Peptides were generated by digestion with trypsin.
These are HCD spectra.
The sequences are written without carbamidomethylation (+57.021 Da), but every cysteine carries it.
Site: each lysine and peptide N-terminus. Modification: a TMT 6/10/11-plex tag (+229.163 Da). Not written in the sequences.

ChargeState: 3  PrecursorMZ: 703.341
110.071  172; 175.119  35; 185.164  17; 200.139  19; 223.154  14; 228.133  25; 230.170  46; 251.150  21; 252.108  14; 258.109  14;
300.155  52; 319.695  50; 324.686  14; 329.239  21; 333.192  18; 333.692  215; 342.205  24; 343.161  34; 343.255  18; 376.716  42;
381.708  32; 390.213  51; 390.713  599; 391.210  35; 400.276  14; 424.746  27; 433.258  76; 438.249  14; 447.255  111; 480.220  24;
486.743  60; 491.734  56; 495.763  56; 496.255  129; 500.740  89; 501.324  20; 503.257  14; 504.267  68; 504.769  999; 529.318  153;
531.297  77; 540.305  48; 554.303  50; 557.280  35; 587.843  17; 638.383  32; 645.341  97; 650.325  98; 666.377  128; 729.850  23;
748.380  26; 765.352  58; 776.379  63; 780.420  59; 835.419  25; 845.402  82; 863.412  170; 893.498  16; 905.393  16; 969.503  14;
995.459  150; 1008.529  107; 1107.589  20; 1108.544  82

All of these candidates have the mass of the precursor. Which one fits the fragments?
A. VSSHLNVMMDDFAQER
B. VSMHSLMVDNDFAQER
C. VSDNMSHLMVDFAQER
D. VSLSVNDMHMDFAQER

VSDNMSHLMVDFAQER, choice C. Count the b and y ions that match: 6 for A, 6 for B, 14 for C and 6 for D.

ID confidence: confident
Peak identities: y1 at 175.119; y4 at 503.257; y5 at 650.325; y6 at 765.352; y8 at 995.459; y9 at 1108.544; b1 at 329.239; b3 at 531.297; b4 at 645.341; b5 at 776.379; b6 at 863.412; b7^2+ at 500.740; b8^2+ at 557.280; b11^2+ at 729.850; b6-H2O at 845.402; b7-H2O^2+ at 491.734; a5 at 748.380; a6 at 835.419; imm(H) at 110.071; whole tag at 230.170